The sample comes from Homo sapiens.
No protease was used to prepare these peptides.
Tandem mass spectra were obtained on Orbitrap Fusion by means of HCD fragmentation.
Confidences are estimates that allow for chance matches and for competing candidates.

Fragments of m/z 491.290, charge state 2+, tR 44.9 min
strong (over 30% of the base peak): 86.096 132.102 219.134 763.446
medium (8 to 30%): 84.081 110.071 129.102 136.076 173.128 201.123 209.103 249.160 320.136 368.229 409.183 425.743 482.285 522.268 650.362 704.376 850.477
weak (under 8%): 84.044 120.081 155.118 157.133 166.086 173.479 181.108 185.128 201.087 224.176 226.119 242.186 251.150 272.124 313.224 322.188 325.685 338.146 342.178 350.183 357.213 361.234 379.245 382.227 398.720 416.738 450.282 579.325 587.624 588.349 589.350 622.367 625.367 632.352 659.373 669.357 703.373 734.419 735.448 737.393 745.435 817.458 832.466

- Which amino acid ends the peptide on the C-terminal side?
  Leucine or isoleucine [L/I].

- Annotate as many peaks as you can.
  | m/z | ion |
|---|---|
| 132.102 | y1 +L |
| 219.134 | y2 +S |
| 242.186 | b2 +KL |
| 379.245 | b3 +H |
| 450.282 | b4 +A |
| 579.325 | b5 +E |
| 650.362 | b6 +A |
| 325.685 | b6^2 |
| 763.446 | b7 +I |
| 382.227 | b7^2 |
| 850.477 | b8 +S |
| 425.743 | b8^2 |
| 201.123 | y2-18 |
| 224.176 | b2-18 |
| 361.234 | b3-18 |
| 632.352 | b6-18 |
| 745.435 | b7-18 |
| 832.466 | b8-18 |
| 416.738 | b8-18^2 |
| 622.367 | a6 |
| 735.448 | a7 |
| 482.285 | p-18^2 |
| 157.133 | internal AI-28 |
| 181.108 | internal HA-28 |
| 185.128 | internal AI |
| 201.087 | internal AE |
| 209.103 | internal HA |
| 251.150 | internal LH |
| 272.124 | internal AEA |
| 320.136 | internal HAE-18 |
| 322.188 | internal LHA |
| 338.146 | internal HAE |
| 409.183 | internal HAEA |
| 84.044 | imm(E-18) |
| 84.081 | imm(K-17) |
| 86.096 | imm(L/I) |
| 110.071 | imm(H) |

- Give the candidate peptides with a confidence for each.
  KLHAEAISL
Conf.: 98%
Further peaks fit a co-eluting peptide: KIAPNTPQL, 2+, precursor 491.29. Ions: b3 313.224, y3 357.213, b6 625.367, y6 669.357